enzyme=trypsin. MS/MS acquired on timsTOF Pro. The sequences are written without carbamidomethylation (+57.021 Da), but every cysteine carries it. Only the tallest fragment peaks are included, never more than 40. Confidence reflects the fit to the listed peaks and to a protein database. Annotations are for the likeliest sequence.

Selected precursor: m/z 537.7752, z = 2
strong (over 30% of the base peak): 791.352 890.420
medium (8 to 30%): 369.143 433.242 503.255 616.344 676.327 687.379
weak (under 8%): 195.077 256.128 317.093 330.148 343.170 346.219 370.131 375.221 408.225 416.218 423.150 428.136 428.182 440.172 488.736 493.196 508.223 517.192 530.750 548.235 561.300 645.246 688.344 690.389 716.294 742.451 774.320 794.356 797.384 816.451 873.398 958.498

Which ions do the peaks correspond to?
433.242 is y4; 561.300 is y5 +Q; 676.327 is y6 +D; 791.352 is y7 +D; 890.420 is y8 +V; 416.218 is y4-NH3; 774.320 is y7-NH3; 873.398 is y8-NH3

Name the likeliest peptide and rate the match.
ALVDDQSAQK (firm, 99%)